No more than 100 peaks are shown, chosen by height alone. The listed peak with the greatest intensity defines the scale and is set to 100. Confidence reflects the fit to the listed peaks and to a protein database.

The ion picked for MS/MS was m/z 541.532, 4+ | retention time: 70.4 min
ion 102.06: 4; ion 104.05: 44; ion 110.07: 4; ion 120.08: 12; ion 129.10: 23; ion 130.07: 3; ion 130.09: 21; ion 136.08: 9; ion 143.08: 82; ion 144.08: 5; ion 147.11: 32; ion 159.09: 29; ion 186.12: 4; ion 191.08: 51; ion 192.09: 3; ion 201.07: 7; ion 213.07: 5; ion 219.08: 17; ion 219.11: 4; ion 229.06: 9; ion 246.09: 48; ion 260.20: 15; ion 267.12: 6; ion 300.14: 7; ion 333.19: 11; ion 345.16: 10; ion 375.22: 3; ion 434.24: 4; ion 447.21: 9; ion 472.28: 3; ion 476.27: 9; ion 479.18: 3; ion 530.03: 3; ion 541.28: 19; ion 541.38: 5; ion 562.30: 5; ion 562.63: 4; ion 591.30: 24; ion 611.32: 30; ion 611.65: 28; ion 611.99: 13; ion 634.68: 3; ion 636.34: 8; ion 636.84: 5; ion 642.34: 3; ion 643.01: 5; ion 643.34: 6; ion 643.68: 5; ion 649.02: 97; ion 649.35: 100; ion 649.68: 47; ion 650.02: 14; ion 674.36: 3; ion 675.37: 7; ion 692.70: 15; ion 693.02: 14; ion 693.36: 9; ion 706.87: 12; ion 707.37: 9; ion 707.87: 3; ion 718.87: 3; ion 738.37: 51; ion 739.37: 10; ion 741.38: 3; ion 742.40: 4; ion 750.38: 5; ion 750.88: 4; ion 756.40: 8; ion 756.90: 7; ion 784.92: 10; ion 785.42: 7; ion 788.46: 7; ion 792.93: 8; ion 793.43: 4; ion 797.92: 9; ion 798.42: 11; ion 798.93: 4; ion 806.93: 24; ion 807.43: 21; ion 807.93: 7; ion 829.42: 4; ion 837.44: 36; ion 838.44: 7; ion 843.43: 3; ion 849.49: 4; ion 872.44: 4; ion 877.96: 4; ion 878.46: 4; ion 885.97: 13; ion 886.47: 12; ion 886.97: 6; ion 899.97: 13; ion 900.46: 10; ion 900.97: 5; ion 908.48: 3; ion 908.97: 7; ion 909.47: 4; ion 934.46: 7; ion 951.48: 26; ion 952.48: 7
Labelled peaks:
102.06,imm. E
104.05,imm. M
120.08,imm. F
129.10,y1-H2O
130.09,y1-NH3
147.11,y1
159.09,imm. W
191.08,a2
192.09,a2 13C
201.07,b2-H2O
219.08,b2
333.19,y2
434.24,y3
562.30,y13+++
562.63,y13+++ 13C
611.32,y14+++
611.65,y14+++ 13C
611.99,y14+++ 13C2
636.34,y10++
636.84,y10++ 13C
649.02,y15+++
649.35,y15+++ 13C
649.68,y15+++ 13C2
650.02,y15+++ 13C3
692.70,y16+++
Match: SMLFQRELRPNEEVTWK (99%)
Formula: C96H151N27O28S
Calculated mass: 2162.0943 Da
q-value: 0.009
Source protein: NADH dehydrogenase [ubiquinone] 1 beta subcomplex subunit 1 (Ndufb1, P0DN34)
Residues: 41-57

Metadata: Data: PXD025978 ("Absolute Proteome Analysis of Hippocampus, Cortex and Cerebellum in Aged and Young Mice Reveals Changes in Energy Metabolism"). The sample was prepared from Mus musculus. Sample conditions: strain: C57BL/10J; extract: SDS lysate, MED FASP LysC and trypsin digest. The protein sample was treated with trypsin for digestion. Spectra were acquired by HCD fragmentation; the instrument was Q Exactive HF.